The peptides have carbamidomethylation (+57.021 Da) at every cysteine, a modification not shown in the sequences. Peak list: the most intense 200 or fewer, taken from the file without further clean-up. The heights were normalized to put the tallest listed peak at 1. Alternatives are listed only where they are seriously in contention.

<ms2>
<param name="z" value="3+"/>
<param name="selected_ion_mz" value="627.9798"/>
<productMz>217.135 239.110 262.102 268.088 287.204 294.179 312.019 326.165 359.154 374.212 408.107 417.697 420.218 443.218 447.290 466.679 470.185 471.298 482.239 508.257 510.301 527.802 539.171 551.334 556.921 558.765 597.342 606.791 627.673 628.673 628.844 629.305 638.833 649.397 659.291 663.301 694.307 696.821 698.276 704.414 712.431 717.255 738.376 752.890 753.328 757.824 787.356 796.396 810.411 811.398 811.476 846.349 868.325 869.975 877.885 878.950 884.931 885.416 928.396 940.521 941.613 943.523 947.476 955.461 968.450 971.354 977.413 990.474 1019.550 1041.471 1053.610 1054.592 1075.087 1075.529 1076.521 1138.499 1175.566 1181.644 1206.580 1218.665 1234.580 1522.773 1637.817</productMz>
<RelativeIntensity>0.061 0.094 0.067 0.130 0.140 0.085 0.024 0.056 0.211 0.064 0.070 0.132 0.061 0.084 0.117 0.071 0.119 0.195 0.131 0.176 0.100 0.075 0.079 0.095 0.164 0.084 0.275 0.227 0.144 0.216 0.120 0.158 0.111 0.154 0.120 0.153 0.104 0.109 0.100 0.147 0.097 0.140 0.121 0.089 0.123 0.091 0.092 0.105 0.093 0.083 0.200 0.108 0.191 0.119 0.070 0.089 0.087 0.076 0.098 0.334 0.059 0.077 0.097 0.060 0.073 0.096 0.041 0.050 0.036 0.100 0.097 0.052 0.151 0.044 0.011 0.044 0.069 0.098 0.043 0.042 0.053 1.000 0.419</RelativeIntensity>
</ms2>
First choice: IMDPDEQLETLHEALK
Certainty: 99%
Molecular formula: C81H132N20O29S
Precursor error: -0.7 ppm
Explained intensity: 26%
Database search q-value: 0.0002
From protein: N-chimaerin (CHN1, P15882)
Location: 369-384
Species: Homo sapiens
Neutral mass: 1880.918 Da
Order not fixed by the main ion series: P4-Q7, T10-L11, H12-K16
Matched peaks:
y5+ 597.342
y7+ 811.476
y8+ 940.521
y9+ 1053.610
y13+ 1522.773
y14+ 1637.817
y15++ 884.931
y13-H2O++ 752.890
y14-H2O++ 810.411
a2+ 217.135

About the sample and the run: Derived from Homo sapiens. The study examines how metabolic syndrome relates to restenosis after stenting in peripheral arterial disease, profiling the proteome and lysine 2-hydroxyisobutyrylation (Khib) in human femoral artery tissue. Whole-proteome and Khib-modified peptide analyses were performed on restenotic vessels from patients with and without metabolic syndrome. The digestion used trypsin. The instrument used was timsTOF Pro. Where isotope peaks gave a fragment's charge, it was converted to its singly charged m/z.